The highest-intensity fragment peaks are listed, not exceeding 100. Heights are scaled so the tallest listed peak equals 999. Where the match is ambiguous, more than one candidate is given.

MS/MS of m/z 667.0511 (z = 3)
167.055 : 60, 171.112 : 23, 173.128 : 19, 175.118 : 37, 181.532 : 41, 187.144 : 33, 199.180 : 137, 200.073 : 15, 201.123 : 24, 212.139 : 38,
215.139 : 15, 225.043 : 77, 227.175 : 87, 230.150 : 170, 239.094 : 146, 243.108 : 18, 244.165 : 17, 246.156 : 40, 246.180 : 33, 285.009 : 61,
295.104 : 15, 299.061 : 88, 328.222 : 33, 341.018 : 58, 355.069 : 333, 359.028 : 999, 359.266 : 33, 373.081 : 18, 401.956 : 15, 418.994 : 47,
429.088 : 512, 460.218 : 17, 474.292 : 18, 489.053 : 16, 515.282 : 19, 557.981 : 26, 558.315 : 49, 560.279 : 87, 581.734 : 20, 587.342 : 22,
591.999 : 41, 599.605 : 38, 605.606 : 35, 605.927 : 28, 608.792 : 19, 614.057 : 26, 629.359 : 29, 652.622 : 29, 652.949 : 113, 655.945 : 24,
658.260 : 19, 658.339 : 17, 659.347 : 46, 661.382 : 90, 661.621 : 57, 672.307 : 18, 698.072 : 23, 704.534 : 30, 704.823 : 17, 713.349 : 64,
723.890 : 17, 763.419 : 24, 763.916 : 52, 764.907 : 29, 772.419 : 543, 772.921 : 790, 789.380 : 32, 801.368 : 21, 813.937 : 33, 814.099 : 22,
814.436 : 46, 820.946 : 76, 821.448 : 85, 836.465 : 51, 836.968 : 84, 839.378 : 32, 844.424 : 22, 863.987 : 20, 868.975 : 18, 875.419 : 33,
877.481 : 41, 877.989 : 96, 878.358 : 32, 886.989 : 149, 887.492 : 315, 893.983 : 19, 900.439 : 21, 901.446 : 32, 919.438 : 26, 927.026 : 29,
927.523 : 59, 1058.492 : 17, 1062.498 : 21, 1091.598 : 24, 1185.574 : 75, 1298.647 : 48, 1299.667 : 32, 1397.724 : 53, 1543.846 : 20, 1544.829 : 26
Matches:
1. LITKPSEGTTLRVEDLVK (99%)
Molecular formula: C88H155N23O29 | Theoretical neutral mass: 1998.1361 Da | Mass error: -2.3 ppm | Backbone bonds with an ion: 11 of 17 | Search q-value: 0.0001 | Source protein: Double-strand break repair protein MRE11 (MRE11, P49959) | Protein positions: 417-434
Peak identities:
246.180 → y2
359.266 → y3
474.292 → y4
587.342 → y10++
723.890 → y13++
1543.846 → y14
772.419 → y14++
836.465 → y15++
557.981 → y15+++
886.989 → y16++
629.359 → y17+++
227.175 → b2
328.222 → b3
927.523 → b9
763.419 → b14++
820.946 → b15++
877.481 → b16++
927.026 → b17++
763.916 → y14-NH3++
877.989 → y16-H2O++
868.975 → b16-NH3++
199.180 → a2
661.382 → prec-NH3+++
558.315 → y15+++ isotope
772.921 → y14++ isotope
821.448 → b15++ isotope
836.968 → y15++ isotope
887.492 → y16++ isotope

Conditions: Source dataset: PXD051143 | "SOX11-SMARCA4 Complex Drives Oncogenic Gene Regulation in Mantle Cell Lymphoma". Organism: Homo sapiens. Experimental condition: strain: JVM2; material: nuclear protein extract; genotype: BioID2-SOX11 fusion; treatment: doxycycline 0.1 ug/mL and biotin 50 uM; time: 24 h; extract: streptavidin pull-down of biotinylated proteins. Digestion of the proteins employed trypsin. Mass spectrometer Orbitrap Fusion Lumos, fragmentation HCD.